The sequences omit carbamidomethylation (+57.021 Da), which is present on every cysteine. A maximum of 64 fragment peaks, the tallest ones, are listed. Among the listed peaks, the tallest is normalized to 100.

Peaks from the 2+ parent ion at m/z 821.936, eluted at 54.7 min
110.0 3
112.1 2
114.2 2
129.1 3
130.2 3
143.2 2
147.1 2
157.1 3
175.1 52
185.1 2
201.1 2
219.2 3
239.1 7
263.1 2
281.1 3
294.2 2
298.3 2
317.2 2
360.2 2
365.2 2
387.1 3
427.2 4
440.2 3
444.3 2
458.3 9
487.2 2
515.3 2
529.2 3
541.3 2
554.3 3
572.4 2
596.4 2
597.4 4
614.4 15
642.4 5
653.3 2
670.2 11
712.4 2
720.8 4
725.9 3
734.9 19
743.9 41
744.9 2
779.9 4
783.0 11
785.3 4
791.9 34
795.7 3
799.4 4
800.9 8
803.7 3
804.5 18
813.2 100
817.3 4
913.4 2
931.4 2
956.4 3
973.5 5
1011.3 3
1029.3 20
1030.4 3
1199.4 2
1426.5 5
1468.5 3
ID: [Acetyl]-VRENEPFDVALRR
Confidence in the match: 85%
Mods: acetylation on the N-terminus | Formula: C71H115N23O22 | Calculated monoisotopic mass: 1641.8587 Da | Explained intensity: 54% | Backbone bonds with an ion: 7 of 12 | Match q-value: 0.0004 | Observed mass: 1641.857 Da | Stretches of unproven order: V1-R2, E3-N4, P6-D8, L11-R12
Labelled peaks:
m/z 157.1: y1-H2O
m/z 175.1: y1
m/z 281.1: b2-NH3
m/z 298.3: b2
m/z 444.3: y3
m/z 487.2: y8^2
m/z 515.3: y4
m/z 541.3: b4
m/z 597.4: y5-NH3
m/z 614.4: y5
m/z 642.4: a5
m/z 653.3: b5-NH3
m/z 670.2: b5
m/z 734.9: b12^2
m/z 813.2: parent-H2O^2
m/z 956.4: y8-NH3
m/z 973.5: y8
m/z 1011.3: b8-H2O
m/z 1029.3: b8
m/z 1030.4: b8 M+1
m/z 1199.4: b10

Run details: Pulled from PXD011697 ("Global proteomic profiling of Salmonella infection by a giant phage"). This sample is of Salmonella phage SPN3US origin. Sample conditions: material: cells; medium: M9CA medium with glucose. Enzyme: trypsin. Analysis was carried out on Orbitrap Fusion Lumos. The fragment scans are low resolution (about ±0.5 m/z).